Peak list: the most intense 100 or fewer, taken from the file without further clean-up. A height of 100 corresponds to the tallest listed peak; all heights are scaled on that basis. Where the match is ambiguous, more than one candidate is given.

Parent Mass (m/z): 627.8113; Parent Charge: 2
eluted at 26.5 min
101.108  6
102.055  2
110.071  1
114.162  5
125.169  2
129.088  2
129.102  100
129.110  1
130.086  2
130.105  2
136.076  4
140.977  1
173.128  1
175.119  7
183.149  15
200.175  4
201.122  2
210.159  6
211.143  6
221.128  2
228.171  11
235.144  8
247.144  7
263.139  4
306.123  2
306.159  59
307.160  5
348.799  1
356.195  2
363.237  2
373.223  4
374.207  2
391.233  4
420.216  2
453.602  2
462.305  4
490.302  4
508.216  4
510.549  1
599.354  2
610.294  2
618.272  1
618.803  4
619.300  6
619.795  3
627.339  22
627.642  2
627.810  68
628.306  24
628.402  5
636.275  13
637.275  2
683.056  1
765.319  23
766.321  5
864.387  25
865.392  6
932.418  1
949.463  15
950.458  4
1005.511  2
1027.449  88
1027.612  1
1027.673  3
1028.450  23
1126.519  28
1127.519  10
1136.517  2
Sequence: KVYVEQSDMR, 99%
Elemental formula: C53H87N15O18S | Error: +0.5 ppm | Share of listed intensity explained: 71% | Protein's organism: Marchantia polymorpha | Neutral mass: 1253.608 Da | Order not shown by the fragments: S7-D8
Ions assigned: 101.108 a1, 102.055 immonium E, 136.076 immonium Y, 175.119 y1, 200.175 a2, 210.159 b2-H2O, 211.143 b2-NH3, 228.171 b2, 235.144 VY-CO internal, 263.139 VY internal, 306.159 y2, 307.160 y2 M+1, 363.237 a3, 373.223 b3-H2O, 374.207 b6++, 391.233 b3, 462.305 a4, 490.302 b4, 508.216 y4, 618.272 y5-H2O, 618.803 p-H2O++, 619.300 p-NH3++, 627.810 p++, 628.306 p++ M+1, 636.275 y5, 637.275 y5 M+1, 765.319 y6, 766.321 y6 M+1, 864.387 y7, 865.392 y7 M+1, 949.463 b8, 1027.449 y8, 1028.450 y8 M+1, 1126.519 y9, 1127.519 y9 M+1

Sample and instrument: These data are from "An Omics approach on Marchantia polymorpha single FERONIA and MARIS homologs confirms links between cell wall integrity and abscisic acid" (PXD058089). Sample organism: Marchantia polymorpha. Experimental condition: run type: fraction series; material: thallus with rhizoids; pooled conditions: Tak-1, Tak-2, Mpfer-1, Mpmri-1; extract: strong cation exchange fractionation; fraction: SCX fraction 8. The proteins were cleaved with trypsin. Mass spectrometer: Q Exactive Plus. Fragmentation method: HCD.